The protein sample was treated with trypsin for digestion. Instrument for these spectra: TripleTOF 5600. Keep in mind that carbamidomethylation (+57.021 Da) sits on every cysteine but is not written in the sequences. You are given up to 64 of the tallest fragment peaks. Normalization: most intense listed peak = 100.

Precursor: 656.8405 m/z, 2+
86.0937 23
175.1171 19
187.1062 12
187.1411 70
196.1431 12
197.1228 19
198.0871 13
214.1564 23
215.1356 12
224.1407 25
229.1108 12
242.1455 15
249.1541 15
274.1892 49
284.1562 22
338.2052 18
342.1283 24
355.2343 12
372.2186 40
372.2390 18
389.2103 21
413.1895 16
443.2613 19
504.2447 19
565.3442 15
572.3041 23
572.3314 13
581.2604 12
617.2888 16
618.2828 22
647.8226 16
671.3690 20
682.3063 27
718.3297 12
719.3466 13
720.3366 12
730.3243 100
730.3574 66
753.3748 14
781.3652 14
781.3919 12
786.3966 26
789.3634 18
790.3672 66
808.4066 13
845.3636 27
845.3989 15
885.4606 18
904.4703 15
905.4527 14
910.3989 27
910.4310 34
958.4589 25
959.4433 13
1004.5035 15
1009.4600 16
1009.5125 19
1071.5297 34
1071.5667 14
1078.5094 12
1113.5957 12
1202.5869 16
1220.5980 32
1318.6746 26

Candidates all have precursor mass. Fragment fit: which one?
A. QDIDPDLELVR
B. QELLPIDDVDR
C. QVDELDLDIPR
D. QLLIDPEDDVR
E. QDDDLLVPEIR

D

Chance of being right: 99%
Ions assigned:
m/z 730.3243: y6
m/z 274.1892: y2
m/z 1071.5297: y9
m/z 845.3636: y7
m/z 224.1407: b2-H2O
m/z 958.4589: y8
m/z 342.1283: internal-DPE
m/z 86.0937: Imm-L/I
m/z 214.1564: a2
m/z 389.2103: y3
m/z 175.1171: y1
m/z 504.2447: y4
m/z 338.2052: b3-NH3
m/z 647.8226: parent-H2O 2+
m/z 565.3442: b5-H2O
m/z 242.1455: b2
m/z 355.2343: b3